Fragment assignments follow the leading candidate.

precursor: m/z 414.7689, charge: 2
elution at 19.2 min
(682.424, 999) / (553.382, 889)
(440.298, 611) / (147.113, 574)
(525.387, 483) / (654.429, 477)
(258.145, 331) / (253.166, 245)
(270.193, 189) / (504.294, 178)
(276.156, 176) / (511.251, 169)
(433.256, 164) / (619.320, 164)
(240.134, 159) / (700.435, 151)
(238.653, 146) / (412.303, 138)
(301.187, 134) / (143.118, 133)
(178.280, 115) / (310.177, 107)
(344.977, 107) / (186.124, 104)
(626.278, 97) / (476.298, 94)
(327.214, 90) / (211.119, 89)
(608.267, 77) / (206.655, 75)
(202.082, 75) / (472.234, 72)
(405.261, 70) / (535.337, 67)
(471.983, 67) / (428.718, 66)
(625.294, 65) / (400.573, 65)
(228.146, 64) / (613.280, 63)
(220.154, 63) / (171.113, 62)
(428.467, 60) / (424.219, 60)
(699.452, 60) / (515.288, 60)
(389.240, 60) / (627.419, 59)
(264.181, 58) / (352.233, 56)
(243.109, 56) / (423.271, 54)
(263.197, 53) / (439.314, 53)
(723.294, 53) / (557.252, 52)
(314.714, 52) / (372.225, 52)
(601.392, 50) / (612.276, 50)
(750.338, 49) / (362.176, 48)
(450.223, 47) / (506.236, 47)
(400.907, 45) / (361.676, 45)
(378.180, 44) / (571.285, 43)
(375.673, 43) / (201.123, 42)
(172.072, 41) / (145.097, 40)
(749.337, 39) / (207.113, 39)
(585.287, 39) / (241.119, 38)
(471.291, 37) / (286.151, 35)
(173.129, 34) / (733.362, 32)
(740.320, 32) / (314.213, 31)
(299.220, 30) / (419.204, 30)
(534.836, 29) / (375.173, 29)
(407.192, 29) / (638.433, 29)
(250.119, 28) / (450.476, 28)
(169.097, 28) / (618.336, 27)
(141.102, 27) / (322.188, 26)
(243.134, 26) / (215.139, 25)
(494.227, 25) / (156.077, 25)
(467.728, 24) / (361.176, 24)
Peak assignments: y1 (147.113); b2-NH3 (253.166); y2-H2O (258.145); b2 (270.193); y2 (276.156); a3 (299.220); b3 (327.214); y3 (389.240); a4 (412.303); b4-NH3 (423.271); b4 (440.298); a5 (525.387); b5 (553.382); a6 (654.429); b6 (682.424)
Peptide candidates:
1. LRGLLEK, probability 25%
2. RLGLLEK, probability 15%
3. IRVALEK, probability 10%
4. anything else, probability 50%
More than one sequence is compatible with the scan.
Apparently also in the isolation window: NGAIVAPGK/2 at m/z 413.74, with b2 (172.072); b3 (243.109); y3 (301.187); y4 (372.225); y5 (471.291)

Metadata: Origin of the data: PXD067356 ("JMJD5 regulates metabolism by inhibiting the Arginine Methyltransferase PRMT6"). Organisms in this study: Homo sapiens and Mus musculus. Sample conditions: genotype: JMJD5 catalytically dead mutant. Cleavage enzyme: trypsin. MS/MS on Orbitrap Fusion Lumos, fragmentation by HCD.